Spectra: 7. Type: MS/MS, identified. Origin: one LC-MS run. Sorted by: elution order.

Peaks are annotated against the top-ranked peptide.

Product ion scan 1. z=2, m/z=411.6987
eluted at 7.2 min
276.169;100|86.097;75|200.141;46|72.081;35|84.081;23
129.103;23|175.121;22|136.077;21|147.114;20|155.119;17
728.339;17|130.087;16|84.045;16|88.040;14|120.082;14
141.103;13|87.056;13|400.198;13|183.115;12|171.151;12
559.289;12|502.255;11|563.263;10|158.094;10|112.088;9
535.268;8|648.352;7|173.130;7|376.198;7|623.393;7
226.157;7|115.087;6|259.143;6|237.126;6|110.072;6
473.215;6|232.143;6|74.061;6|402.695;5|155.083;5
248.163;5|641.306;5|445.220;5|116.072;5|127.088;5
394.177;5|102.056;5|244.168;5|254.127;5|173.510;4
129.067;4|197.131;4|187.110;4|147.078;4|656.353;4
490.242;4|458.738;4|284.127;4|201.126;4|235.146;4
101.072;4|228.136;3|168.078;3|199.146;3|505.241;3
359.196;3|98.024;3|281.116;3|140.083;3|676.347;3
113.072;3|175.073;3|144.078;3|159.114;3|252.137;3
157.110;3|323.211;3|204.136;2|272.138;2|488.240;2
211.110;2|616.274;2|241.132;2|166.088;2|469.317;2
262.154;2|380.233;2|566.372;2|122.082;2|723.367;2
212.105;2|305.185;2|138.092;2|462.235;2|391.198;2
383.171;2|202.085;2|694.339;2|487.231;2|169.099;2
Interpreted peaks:
m/z 175.121: y1
m/z 262.154: y2
m/z 376.198: y4
m/z 490.242: y5
m/z 694.339: y7
m/z 157.110: y1-H2O
m/z 473.215: y5-NH3
m/z 168.078: b2-H2O
m/z 101.072: a1
m/z 158.094: a2
m/z 402.695: prec-H2O 2+
m/z 84.045: Imm-Q-NH3
m/z 87.056: Imm-N
m/z 112.088: Imm-R-NH3
m/z 120.082: Imm-F
Putative IDs:
1. QGFNGGSR (high, 90%)

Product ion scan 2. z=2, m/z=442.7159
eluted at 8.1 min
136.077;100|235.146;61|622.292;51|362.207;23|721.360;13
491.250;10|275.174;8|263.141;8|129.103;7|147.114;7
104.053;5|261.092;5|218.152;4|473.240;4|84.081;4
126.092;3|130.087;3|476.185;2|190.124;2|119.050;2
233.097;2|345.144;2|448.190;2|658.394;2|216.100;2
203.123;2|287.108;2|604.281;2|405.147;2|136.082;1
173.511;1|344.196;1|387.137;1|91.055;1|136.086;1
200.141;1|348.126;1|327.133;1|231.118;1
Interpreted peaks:
m/z 147.114: y1
m/z 218.152: y2
m/z 275.174: y3
m/z 362.207: y4
m/z 491.250: y5
m/z 622.292: y6
m/z 721.360: y7
m/z 263.141: b2
m/z 129.103: y1-H2O
m/z 130.087: y1-NH3
m/z 200.141: y2-H2O
m/z 344.196: y4-H2O
m/z 473.240: y5-H2O
m/z 604.281: y6-H2O
m/z 235.146: a2
m/z 203.123: int. VM-CO
m/z 216.100: int. SGA
m/z 231.118: int. VM
m/z 233.097: int. ME-CO
m/z 261.092: int. ME
m/z 345.144: int. ESGA
m/z 348.126: int. MES
m/z 405.147: int. MESG
m/z 84.081: Imm-K-NH3
m/z 104.053: Imm-M
m/z 136.077: Imm-Y
Putative IDs:
1. YVMESGAK (very high, 99%)

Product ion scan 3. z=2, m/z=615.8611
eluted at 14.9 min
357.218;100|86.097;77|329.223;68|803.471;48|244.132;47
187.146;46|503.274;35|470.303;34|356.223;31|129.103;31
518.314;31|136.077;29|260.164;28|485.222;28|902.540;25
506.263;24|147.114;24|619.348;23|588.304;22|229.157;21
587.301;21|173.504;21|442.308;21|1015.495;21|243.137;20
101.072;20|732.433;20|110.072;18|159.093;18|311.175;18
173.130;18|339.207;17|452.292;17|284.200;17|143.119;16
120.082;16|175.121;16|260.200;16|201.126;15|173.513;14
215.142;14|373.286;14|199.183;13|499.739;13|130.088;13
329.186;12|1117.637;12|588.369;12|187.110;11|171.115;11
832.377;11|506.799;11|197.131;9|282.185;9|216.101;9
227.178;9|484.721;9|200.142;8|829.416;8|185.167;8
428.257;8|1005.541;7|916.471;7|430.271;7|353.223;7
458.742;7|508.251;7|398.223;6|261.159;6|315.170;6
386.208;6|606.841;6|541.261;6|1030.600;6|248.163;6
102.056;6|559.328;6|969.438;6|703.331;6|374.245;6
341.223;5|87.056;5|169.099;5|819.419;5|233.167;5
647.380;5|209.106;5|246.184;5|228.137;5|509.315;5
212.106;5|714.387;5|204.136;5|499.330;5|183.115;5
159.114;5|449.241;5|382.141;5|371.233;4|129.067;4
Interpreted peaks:
m/z 147.114: y1
m/z 248.163: y2
m/z 449.241: y4
m/z 506.263: y5
m/z 619.348: y6
m/z 732.433: y7
m/z 803.471: y8
m/z 902.540: y9
m/z 1030.600: y10
m/z 1117.637: y11
m/z 201.126: b2
m/z 329.186: b3
m/z 428.257: b4
m/z 129.103: y1-H2O
m/z 130.088: y1-NH3
m/z 506.799: y10-H2O 2+
m/z 183.115: b2-H2O
m/z 311.175: b3-H2O
m/z 173.130: a2
m/z 284.200: int. VAL
m/z 315.170: int. SQV
m/z 386.208: int. SQVA
m/z 86.097: Imm-L/I
m/z 87.056: Imm-N
m/z 101.072: Imm-Q
Putative IDs:
1. ISQVALLGNSTK (very high, 99%)

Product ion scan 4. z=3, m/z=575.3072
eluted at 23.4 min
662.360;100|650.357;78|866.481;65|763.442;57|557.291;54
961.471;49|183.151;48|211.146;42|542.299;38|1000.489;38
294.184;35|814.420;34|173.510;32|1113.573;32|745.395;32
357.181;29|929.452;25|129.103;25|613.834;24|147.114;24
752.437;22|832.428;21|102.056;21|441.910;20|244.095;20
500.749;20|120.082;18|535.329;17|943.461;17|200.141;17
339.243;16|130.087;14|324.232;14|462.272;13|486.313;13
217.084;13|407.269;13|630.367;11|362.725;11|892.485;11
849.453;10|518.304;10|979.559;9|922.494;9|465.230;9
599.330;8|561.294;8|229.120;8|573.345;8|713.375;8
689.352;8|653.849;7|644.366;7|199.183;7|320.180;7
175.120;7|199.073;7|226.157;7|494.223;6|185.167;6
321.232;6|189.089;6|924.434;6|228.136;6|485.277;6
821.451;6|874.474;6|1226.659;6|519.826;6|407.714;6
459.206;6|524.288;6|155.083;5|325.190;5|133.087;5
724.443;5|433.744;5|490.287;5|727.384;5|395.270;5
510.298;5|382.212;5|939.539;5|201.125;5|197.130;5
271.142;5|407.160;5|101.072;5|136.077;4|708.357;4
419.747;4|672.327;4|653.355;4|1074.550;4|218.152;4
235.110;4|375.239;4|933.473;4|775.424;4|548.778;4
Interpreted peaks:
m/z 147.114: y1
m/z 294.184: y2
m/z 407.269: y3
m/z 535.329: y4
m/z 650.357: y5
m/z 763.442: y6
m/z 892.485: y7
m/z 226.157: b2
m/z 339.243: b3
m/z 486.313: b4
m/z 573.345: b5
m/z 630.367: b6
m/z 745.395: b7
m/z 832.428: b8
m/z 961.471: b9
m/z 1074.550: b10
m/z 129.103: y1-H2O
m/z 130.087: y1-NH3
m/z 518.304: y4-NH3
m/z 874.474: y7-H2O
m/z 321.232: b3-H2O
m/z 727.384: b7-H2O
m/z 814.420: b8-H2O
m/z 407.714: b8-H2O 2+
m/z 943.461: b9-H2O
m/z 933.473: a9
m/z 357.181: int. IDQ
m/z 407.160: int. FSGD
m/z 101.072: Imm-Q
m/z 102.056: Imm-E
m/z 120.082: Imm-F
Putative IDs:
1. KPIFSGDSEIDQIFK (very high, 99%)

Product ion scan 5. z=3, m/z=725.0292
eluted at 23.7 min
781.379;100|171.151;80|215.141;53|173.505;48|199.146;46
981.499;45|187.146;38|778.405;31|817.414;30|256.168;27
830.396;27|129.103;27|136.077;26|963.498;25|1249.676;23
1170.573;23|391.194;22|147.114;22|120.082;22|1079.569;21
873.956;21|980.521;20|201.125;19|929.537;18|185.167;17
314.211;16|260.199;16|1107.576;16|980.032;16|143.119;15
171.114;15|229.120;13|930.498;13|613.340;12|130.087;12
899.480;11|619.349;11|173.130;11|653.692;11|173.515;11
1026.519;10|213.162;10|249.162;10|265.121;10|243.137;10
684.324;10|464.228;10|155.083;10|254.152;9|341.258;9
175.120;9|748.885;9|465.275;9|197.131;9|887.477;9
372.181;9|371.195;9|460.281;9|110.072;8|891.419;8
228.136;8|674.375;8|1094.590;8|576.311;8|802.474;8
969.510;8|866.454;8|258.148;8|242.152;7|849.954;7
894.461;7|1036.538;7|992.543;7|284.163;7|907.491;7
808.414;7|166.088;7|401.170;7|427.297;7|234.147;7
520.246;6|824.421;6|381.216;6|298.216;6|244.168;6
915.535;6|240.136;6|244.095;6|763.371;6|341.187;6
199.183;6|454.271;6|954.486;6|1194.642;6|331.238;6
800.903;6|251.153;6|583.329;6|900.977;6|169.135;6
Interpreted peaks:
m/z 147.114: y1
m/z 234.147: y2
m/z 381.216: y3
m/z 684.324: y6
m/z 781.379: y7
m/z 391.194: y7 2+
m/z 894.461: y8
m/z 981.499: y9
m/z 1094.590: y10
m/z 243.137: b2
m/z 372.181: b3
m/z 891.419: b7
m/z 129.103: y1-H2O
m/z 130.087: y1-NH3
m/z 763.371: y7-H2O
m/z 963.498: y9-H2O
m/z 215.141: a2
m/z 314.211: int. LSL
m/z 371.195: int. ELQ
m/z 401.170: int. PSSE
m/z 520.246: int. LQYD
m/z 120.082: Imm-F
m/z 136.077: Imm-Y
Putative IDs:
1. IEELQYDSTLSLPSSEFSK (very high, 99%)

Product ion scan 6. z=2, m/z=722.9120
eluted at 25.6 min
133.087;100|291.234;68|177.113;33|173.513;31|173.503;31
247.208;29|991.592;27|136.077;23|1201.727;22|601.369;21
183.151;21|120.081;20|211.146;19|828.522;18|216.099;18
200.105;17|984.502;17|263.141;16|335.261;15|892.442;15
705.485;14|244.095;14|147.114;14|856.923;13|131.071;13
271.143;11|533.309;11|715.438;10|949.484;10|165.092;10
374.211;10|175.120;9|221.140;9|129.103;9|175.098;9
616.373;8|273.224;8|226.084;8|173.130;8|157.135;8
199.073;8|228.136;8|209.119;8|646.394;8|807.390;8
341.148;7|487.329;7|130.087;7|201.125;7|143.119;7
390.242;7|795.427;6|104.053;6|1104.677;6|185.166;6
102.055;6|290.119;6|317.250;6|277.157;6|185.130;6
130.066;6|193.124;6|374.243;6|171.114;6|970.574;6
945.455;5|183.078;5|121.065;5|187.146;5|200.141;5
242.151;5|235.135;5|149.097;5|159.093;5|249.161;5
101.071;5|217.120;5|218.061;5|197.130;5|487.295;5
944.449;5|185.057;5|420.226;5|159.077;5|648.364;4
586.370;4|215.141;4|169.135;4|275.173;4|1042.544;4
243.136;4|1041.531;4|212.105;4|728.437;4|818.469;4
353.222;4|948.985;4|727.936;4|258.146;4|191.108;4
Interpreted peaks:
m/z 147.114: y1
m/z 275.173: y2
m/z 374.243: y3
m/z 487.329: y4
m/z 616.373: y5
m/z 715.438: y6
m/z 828.522: y7
m/z 991.592: y8
m/z 1104.677: y9
m/z 1201.727: y10
m/z 601.369: y10 2+
m/z 244.095: b2
m/z 341.148: b3
m/z 129.103: y1-H2O
m/z 130.087: y1-NH3
m/z 258.146: y2-NH3
m/z 487.295: y8-H2O 2+
m/z 226.084: b2-H2O
m/z 216.099: a2
m/z 374.211: int. PLY
m/z 390.242: int. LYL
m/z 101.071: Imm-Q
m/z 102.055: Imm-E
m/z 136.077: Imm-Y
Putative IDs:
1. NEPLYLVELVQK (very high, 99%)

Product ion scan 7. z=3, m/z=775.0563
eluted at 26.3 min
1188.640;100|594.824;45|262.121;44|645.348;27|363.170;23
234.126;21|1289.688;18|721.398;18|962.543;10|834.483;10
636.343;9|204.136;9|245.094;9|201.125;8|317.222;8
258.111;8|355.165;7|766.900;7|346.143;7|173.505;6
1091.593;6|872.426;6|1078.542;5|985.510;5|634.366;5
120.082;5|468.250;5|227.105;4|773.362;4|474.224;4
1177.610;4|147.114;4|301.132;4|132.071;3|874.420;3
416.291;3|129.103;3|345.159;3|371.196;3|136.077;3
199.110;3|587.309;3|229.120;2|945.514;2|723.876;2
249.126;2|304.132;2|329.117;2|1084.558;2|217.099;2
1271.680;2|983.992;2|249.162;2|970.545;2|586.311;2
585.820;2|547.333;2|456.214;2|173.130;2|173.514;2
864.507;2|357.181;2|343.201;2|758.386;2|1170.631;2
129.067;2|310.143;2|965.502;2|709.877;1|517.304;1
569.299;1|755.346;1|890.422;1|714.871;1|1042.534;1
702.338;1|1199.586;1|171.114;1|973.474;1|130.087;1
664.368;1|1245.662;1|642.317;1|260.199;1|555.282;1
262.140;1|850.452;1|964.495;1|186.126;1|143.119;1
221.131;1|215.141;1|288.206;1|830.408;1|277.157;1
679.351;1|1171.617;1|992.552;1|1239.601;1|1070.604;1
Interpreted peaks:
m/z 147.114: y1
m/z 262.140: y2
m/z 474.224: y4
m/z 587.309: y5
m/z 702.338: y6
m/z 773.362: y7
m/z 874.420: y8
m/z 1084.558: y10
m/z 1199.586: y11
m/z 983.992: y17 2+
m/z 229.120: b2
m/z 357.181: b3
m/z 1239.601: b10
m/z 129.103: y1-H2O
m/z 130.087: y1-NH3
m/z 456.214: y4-H2O
m/z 569.299: y5-H2O
m/z 766.900: b13-H2O 2+
m/z 201.125: a2
m/z 120.082: Imm-F
m/z 136.077: Imm-Y
Putative IDs:
1. DLQDTFYIKDPLTADLPDDK (high, 90%)

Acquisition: Origin (species): Saccharomyces cerevisiae. Yeast OrthoRep populations carrying the Arabidopsis methionine synthases AtMS1 or AtMS2 were continuously evolved under rising selenomethionine in methionine-free medium. Label-free untargeted proteomics compared evolved with unevolved (starter) populations of each enzyme to assess target enzyme abundance and host methionine metabolic adaptation. Experimental condition: method: nano C18 LC, Orbitrap Fusion DDA, label-free. Digestion: trypsin. Precursors were fragmented using HCD.